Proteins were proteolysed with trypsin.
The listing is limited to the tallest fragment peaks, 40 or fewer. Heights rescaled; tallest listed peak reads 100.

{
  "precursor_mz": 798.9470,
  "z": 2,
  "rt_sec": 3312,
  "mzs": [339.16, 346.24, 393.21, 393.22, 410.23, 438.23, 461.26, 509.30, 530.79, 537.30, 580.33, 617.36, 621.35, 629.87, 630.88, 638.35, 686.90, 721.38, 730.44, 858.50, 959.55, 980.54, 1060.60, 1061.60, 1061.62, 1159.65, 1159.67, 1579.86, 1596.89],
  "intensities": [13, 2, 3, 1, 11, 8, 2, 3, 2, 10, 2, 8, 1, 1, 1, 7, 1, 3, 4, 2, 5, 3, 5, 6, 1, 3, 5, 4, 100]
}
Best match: (pyro)-QLNVVTTQLGVDAKK (99%)
Monoisotopic mass: 1595.8883 Da; Mass error: -5.5 ppm; Intensity explained: 83%; Backbone bonds with an ion: 9 of 14; Precursor neutral mass: 1595.879 Da; Residues whose order the peaks leave open: Q1-L2, G10-V11, D12-K15
Marked peaks: 339.16 b3+, 438.23 b4+, 461.26 y4+, 530.79 y10++, 537.30 b5+, 580.33 y11++, 617.36 y6+, 621.35 y12-NH3++, 629.87 y12++, 638.35 b6+, 686.90 y13++, 721.38 b7-H2O+, 730.44 y7+, 858.50 y8+, 959.55 y9+, 980.54 b9+, 1060.60 y10+, 1159.67 y11+, 1596.89 precursor+